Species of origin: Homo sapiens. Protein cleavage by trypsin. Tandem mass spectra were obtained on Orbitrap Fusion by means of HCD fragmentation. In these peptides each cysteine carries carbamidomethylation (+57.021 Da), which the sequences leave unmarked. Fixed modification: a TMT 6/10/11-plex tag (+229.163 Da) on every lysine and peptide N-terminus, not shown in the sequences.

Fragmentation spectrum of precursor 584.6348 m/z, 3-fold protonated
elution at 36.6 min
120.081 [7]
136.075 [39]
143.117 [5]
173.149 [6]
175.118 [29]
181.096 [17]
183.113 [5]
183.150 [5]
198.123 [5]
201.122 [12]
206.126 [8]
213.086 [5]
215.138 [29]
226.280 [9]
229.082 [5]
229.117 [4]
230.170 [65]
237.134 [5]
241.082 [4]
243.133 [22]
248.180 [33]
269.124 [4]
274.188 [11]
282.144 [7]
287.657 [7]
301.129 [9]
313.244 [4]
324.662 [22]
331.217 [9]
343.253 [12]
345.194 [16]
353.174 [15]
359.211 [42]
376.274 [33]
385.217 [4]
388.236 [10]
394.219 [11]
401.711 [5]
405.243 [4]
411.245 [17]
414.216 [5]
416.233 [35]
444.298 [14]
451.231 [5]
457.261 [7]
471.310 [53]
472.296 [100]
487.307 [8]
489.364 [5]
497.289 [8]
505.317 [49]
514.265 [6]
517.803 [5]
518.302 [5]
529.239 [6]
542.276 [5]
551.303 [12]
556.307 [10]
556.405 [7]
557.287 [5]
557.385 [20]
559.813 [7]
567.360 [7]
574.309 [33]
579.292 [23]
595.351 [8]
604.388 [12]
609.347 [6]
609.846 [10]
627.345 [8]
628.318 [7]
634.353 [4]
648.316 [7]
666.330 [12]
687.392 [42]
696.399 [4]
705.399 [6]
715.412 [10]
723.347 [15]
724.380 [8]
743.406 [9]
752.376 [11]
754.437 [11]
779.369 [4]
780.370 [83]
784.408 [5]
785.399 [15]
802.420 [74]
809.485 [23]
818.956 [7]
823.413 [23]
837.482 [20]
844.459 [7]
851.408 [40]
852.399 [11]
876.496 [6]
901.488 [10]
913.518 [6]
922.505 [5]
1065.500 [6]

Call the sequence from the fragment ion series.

The precursor has m/z 584.6348 and charge 3+, which gives a neutral mass of 1750.883 Da.

y ladder (C-terminus first), start = water + proton (19.018):
y1 175.118: +156.100 = R
y2 274.188: +99.070 = V
y3 411.245: +137.057 = H
Delta (MH+ - last y): 1340.64 = an unresolved gap

Take a proton (1.007) as the start and read the b series from the N-terminus:
b1 345.194: +344.187 = D with the terminal +229.16
b2 416.233: +71.039 = A
b3 579.292: +163.059 = Y
b4 666.330: +87.038 = S
b5 723.347: +57.017 = G
b6 780.370: +57.023 = G

Across the two ladders, b 780.370 to the complement of y 411.245: 561.28 = an unresolved gap

What the steps support is DAYSGG(561.28 Da)HVR; they leave the rest open.

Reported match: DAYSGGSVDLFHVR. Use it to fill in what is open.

The gap of 561.28 is SVDLF, calculated 561.280.
Calculated mass 1750.884 Da; observed 1750.883 Da.

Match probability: 0.99
Interpreted peaks: 780.37 -> b6, 230.17 -> whole tag, 136.08 -> immonium Y, 416.23 -> b2, 175.12 -> y1, 579.29 -> b3, 411.25 -> y3, 345.19 -> b1, 723.35 -> b5, 666.33 -> b4, 551.30 -> a3, 394.22 -> y3-17, 752.38 -> a6, 274.19 -> y2, 388.24 -> a2, 497.29 -> int. LFHV, 206.13 -> y3(2+), 648.32 -> b4-18, 120.08 -> immonium F